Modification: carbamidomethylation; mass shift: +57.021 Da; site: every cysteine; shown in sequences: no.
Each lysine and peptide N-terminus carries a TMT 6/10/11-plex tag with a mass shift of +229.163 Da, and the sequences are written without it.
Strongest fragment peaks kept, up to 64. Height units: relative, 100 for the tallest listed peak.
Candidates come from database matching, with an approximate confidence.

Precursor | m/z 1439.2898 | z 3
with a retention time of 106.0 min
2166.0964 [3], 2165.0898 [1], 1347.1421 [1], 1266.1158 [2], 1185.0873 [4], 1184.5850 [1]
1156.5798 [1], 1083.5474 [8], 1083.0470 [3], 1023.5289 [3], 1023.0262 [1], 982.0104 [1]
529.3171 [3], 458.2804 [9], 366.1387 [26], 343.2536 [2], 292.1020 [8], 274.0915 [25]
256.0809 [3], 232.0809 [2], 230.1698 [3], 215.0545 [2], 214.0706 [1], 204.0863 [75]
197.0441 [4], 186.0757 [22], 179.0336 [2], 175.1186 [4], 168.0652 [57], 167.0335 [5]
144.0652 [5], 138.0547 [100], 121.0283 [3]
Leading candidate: LDAPTNLQFVNETDR with an N-glycan of about 2353 Da, composition not settled, taking the precursor as the M+1 isotope peak
Probability: 0.90
Could also be: none in contention
Measured neutral mass: 4314.848 Da
Assigned peaks:
2166.0964 [3] Y1 isotope, 2165.0898 [1] Y1, 1347.1421 [1] unassigned, 1266.1158 [2] unassigned, 1185.0873 [4] Y2++ isotope, 1184.5850 [1] Y2++
1156.5798 [1] unassigned, 1083.5474 [8] Y1++ isotope, 1083.0470 [3] Y1++, 1023.5289 [3] unassigned, 1023.0262 [1] unassigned, 982.0104 [1] unassigned
529.3171 [3] b3, 458.2804 [9] b2, 366.1387 [26] HexHexNAc oxonium, 343.2536 [2] b1, 292.1020 [8] unassigned, 274.0915 [25] unassigned
256.0809 [3] unassigned, 232.0809 [2] unassigned, 230.1698 [3] intact tag, 215.0545 [2] unassigned, 214.0706 [1] unassigned, 204.0863 [75] HexNAc oxonium
197.0441 [4] unassigned, 186.0757 [22] HexNAc-H2O oxonium, 179.0336 [2] unassigned, 175.1186 [4] y1, 168.0652 [57] HexNAc-2H2O oxonium, 167.0335 [5] unassigned
144.0652 [5] HexNAc fragment oxonium, 138.0547 [100] HexNAc fragment oxonium, 121.0283 [3] unassigned

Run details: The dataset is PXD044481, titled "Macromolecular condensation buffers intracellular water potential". The sample derives from Mus musculus. The sample: material: primary lung fibroblasts; tmt channels: control, hypoosmotic, hyperosmotic, low temperature, high temperature (duplicates) mixed in one run. Enzyme used for proteolysis: trypsin. Instrument used: Q Exactive. Fragmentation used: HCD.